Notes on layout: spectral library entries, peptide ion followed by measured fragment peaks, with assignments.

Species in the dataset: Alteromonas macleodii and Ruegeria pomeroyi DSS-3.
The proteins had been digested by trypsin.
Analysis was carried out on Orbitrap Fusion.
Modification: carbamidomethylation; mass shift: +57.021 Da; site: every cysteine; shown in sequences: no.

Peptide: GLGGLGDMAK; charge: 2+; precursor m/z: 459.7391
155.118	3	?
171.113	44	b2
175.119	7	?
183.113	6	?
185.165	11	?
200.139	5	a3
201.123	5	y2-NH3
207.113	3	?
211.180	6	?
213.159	5	?
218.150	20	y2
228.134	12	b3
235.108	2	?
239.175	3	?
240.134	3	?
247.074	2	int(DM)
253.639	2	?
257.160	5	a4
266.150	3	?
269.088	3	?
274.187	3	?
285.155	9	b4
286.138	6	int(LGD)
296.196	7	?
304.096	10	int(GDM)
317.665	2	y6^2
323.171	2	?
343.160	4	int(GLGD)
349.190	30	y3
354.177	6	?
370.245	5	?
375.132	5	int(GDMA)
382.171	8	?
400.182	10	?
426.198	6	?
438.197	5	?
450.734	4	parent-H2O^2
453.209	2	?
455.224	10	?
464.213	6	y4
471.221	3	?
489.175	3	?
489.245	3	?
503.228	4	y5-H2O
506.273	14	?
513.211	3	?
521.238	42	y5
526.261	3	?
531.222	6	?
535.250	3	?
552.277	4	b7-H2O
574.264	4	?
584.247	5	?
602.260	6	?
605.339	3	?
617.362	4	?
634.322	12	y6
683.314	2	b8-H2O
685.434	4	?
691.343	16	y7
706.387	14	?
730.355	3	y8-H2O
746.402	3	?
748.364	100	y8
Match confidence: very high, 99%

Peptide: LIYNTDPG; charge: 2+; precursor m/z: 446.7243
157.097	3	?
157.134	3	?
158.092	5	?
173.092	100	y2
173.128	4	?
175.119	16	?
186.087	5	?
187.108	21	?
187.144	30	?
191.083	3	?
198.087	4	?
199.072	3	?
199.180	31	a2
201.123	5	?
205.100	3	?
209.104	4	?
215.101	4	?
215.138	5	?
216.098	8	?
227.175	19	b2
229.132	3	?
233.092	8	?
240.134	7	?
246.156	3	?
248.160	3	?
249.160	29	?
250.118	5	?
258.144	3	?
261.087	10	?
276.101	3	?
277.155	7	?
278.113	25	?
279.096	3	?
288.119	3	y3
299.171	6	?
313.114	4	int(NTD-H2O)
317.219	3	?
331.124	4	int(NTD)
344.123	3	?
345.177	3	?
345.222	4	?
361.150	9	int(YNT-H2O)
373.171	3	?
377.196	3	?
379.161	5	int(YNT)
390.239	3	b3
404.250	17	?
416.262	18	?
444.249	3	?
476.177	4	?
477.162	4	?
494.188	7	int(YNTD)
506.239	6	?
519.277	9	?
525.223	4	?
547.302	15	?
577.313	5	?
618.346	26	?
619.322	5	?
634.333	36	?
677.365	8	?
678.361	15	?
731.430	10	?
747.418	6	?
Match confidence: high, 95%

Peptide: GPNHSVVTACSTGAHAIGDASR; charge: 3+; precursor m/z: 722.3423
152.056	25	?
175.119	54	y1
187.108	13	int(SV)
192.076	14	?
201.124	16	int(VT)
209.103	17	int(AH)
216.087	16	?
225.098	16	int(HS)
229.118	35	?
229.130	20	?
235.120	33	?
272.171	14	?
300.155	60	?
333.188	83	y3
378.188	36	a4
406.181	21	b4
413.713	43	y8^2
435.225	14	?
441.732	33	?
446.724	19	?
448.213	12	y4
452.288	14	?
490.256	70	?
493.212	30	b5
504.253	14	?
505.235	61	y5
564.287	12	a6
571.787	13	y12^2
574.276	13	b6-H2O
592.279	23	b6
607.809	15	?
612.337	11	?
617.342	28	?
618.321	81	y6
626.971	18	?
632.966	22	y19^3
652.302	14	?
687.319	13	y14^2
687.826	15	y14^2 isotope
689.358	100	y7
691.353	25	b7
705.438	17	?
716.339	23	parent-H2O^3
737.839	33	y15^2
745.398	47	?
774.855	13	?
787.372	20	y16^2
787.873	29	y16^2 isotope
826.415	61	y8
836.908	19	y17^2
863.436	17	b9
880.419	22	y18^2
882.459	15	?
897.452	14	y9
954.477	32	y10
979.504	99	?
1055.520	28	y11
1142.558	24	y12
1143.555	27	y12 isotope
1302.598	18	y13
1339.609	22	b14
1373.619	12	y14
1474.673	13	y15
1475.673	13	y15 isotope
Match confidence: very high, 99%

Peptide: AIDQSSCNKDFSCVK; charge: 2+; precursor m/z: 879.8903
152.057	40	?
157.134	100	a2
157.145	5	?
175.119	32	?
185.128	60	b2
185.143	4	?
192.077	23	?
207.113	3	?
216.087	4	?
226.082	8	?
227.067	5	?
228.171	5	y2-H2O
229.119	6	int(ID)
232.084	14	?
232.112	6	?
244.093	49	int(DQ)
246.181	39	y2
248.070	8	int(SC)
263.100	4	int(DF)
300.157	27	b3
306.051	6	?
312.051	6	?
313.114	8	int(DQS-H2O)
317.181	24	?
331.125	18	int(DQS)
348.070	4	?
385.176	4	?
406.212	32	y3
428.216	4	b4
468.056	6	?
493.243	26	y4
496.286	30	?
515.247	14	b5
622.767	7	y10^2
640.312	47	y5
666.292	20	y11^2
713.303	5	?
721.310	23	y12-H2O^2
721.807	50	y12-NH3^2
730.318	31	y12^2
752.306	6	?
755.341	35	y6
757.329	5	?
763.405	6	?
779.326	7	y13-NH3^2
787.832	58	y13^2
870.888	15	parent-H2O^2
871.393	26	parent-NH3^2
871.881	7	?
883.424	6	y7
997.480	18	y8
1119.473	22	b10
1157.503	27	y9
1244.535	47	y10
1266.556	14	b11
1331.576	62	y11
1353.573	13	b12
1354.626	12	?
1557.624	7	y13-NH3
1574.658	26	y13
Match confidence: very high, 99%

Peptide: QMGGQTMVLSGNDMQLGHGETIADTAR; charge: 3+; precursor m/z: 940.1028
167.081	35	?
175.119	36	y1
184.108	40	?
212.102	10	?
214.101	11	?
227.174	11	?
232.111	27	a2
233.095	15	int(TM)
243.079	17	b2-NH3
243.108	25	int(GGQ)
260.106	21	b2
300.100	20	b3-NH3
329.125	10	?
332.162	10	int(TMV)
338.145	13	?
347.203	85	y3
357.122	20	b4-NH3
374.149	30	b4
462.230	19	y4
484.197	11	b5-H2O
485.182	25	b5-NH3
533.267	30	y5
535.764	16	y10^2
536.324	31	?
551.189	11	?
564.317	35	?
568.217	80	?
569.211	26	?
586.227	57	b6-NH3
646.355	13	y6
676.336	12	y13-NH3^2
699.258	23	?
716.279	11	b7-H2O
717.860	13	?
726.866	17	?
747.403	27	y7
750.365	19	y14^2
815.351	15	b8-H2O
816.344	12	b8-NH3
826.903	16	?
876.442	17	y8
893.414	33	y17^2
928.427	34	?
933.462	89	y9
934.104	22	parent-H2O^3
934.452	75	?
934.761	50	?
936.928	61	y18^2
984.965	15	y19-NH3^2
993.471	55	y19^2
1043.004	38	y20^2
1070.523	37	y10
1108.531	16	y21^2
1109.024	24	y21^2 isotope
1127.543	100	y11
1159.049	16	y22^2
1240.627	51	y12
1280.102	10	y25^2
1301.557	11	b13-H2O
1315.666	100	?
1368.693	17	y13
1499.734	13	y14
1785.823	10	y17
1872.856	17	y18
Match confidence: very high, 99%

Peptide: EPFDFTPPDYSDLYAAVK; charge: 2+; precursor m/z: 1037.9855
181.097	8	?
199.107	10	a2
199.180	4	?
209.092	14	b2-H2O
213.087	4	int(PD)
217.098	5	?
217.133	7	int(PF-CO)
227.102	6	b2
227.175	5	?
235.107	10	int(YA)
245.128	4	int(PF)
246.181	8	y2
249.123	9	int(FT)
263.102	35	int(FD)
310.139	9	int(PPD)
317.220	6	y3
328.165	10	?
346.139	8	int(DFT-H2O)
356.160	7	b3-H2O
360.155	25	int(PFD)
364.151	8	int(DFT)
388.255	8	y4
425.181	14	?
443.192	6	?
471.187	72	b4-H2O
473.201	10	int(PPDY)
479.226	6	?
489.196	4	b4
493.205	5	?
507.223	5	int(PFDF)
527.214	5	?
551.318	7	y5
560.239	6	?
572.240	5	?
590.260	11	?
608.271	10	a5
618.254	6	b5-H2O
621.301	6	y11^2
636.265	7	b5
657.249	4	?
664.402	10	y6
669.831	29	y12^2
673.295	4	?
675.262	19	int(PPDYSD)
701.291	10	?
719.302	18	b6-H2O
737.312	9	b6
760.349	4	?
788.343	8	?
815.362	11	?
866.461	6	y8
923.406	5	?
951.406	11	?
1022.445	11	?
1029.526	9	y9
1093.482	15	?
1144.548	7	y10
1192.549	15	?
1241.603	18	y11
1320.647	7	y12-H2O
1338.657	100	y12
1439.704	15	y13
1586.769	4	y14
1701.802	4	y15
Match confidence: very high, 99%